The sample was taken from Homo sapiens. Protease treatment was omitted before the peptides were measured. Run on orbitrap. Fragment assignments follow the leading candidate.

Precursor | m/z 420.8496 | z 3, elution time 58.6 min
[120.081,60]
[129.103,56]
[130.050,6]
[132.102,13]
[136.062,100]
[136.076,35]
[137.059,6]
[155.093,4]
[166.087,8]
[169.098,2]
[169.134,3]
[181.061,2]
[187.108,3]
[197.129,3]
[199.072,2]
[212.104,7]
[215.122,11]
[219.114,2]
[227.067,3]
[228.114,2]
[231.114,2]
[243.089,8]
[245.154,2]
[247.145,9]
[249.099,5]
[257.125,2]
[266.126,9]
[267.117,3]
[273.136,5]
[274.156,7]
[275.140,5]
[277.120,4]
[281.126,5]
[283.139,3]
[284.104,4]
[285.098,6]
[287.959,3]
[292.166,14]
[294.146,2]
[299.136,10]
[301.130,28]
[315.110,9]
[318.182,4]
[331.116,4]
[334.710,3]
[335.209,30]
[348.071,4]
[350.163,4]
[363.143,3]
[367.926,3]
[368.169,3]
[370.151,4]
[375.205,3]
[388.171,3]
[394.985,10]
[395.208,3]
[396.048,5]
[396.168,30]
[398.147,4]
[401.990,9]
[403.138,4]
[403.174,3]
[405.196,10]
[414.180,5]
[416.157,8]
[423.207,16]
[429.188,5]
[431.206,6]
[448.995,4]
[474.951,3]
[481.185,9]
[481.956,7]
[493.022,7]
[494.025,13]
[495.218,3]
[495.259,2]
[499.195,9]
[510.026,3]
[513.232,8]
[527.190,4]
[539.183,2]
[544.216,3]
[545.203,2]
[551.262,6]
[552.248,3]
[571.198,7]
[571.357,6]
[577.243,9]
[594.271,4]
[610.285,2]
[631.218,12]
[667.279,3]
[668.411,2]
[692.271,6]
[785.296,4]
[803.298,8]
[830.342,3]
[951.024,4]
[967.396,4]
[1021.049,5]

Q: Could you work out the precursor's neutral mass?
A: With 1.00728 as the proton mass, (m/z − 1.00728) × 3 = 1259.527 Da.

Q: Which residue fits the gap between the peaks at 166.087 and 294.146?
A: The two peaks differ by 128.059; this matches glutamine (Q), residue mass 128.059.

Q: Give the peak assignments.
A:
* 120.081 = F immonium
* 136.076 = Y immonium
* 166.087 = y(1)
* 274.156 = b(2)-18
* 275.140 = b(2)-17
* 277.120 = y(2)-17
* 292.166 = b(2)
* 294.146 = y(2)
* 395.208 = a(3)
* 405.196 = b(3)-18
* 414.180 = y(3)-17
* 416.157 = internal DYH
* 423.207 = b(3)
* 429.188 = internal YHQ
* 431.206 = y(3)
* 539.183 = internal YMED
* 544.216 = internal DYHQ
* 545.203 = internal EDYH
* 552.248 = b(4)
* 577.243 = y(4)-17
* 594.271 = y(4)
* 667.279 = b(5)
* 692.271 = y(5)-17
* 830.342 = b(6)
* 967.396 = b(7)

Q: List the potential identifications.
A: KYMEDYHQF, near certain

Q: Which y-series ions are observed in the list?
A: y1, y2, y3 and y4.

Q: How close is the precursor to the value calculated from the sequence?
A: The theoretical value, m/z 420.8500, yields a relative error of -0.9 ppm.

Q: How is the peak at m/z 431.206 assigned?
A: At m/z 431.206: y(3), corresponding to the last 3 residues (HQF), charge 1+.

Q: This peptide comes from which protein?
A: Periplakin (PPL, O60437), residues 317 to 325.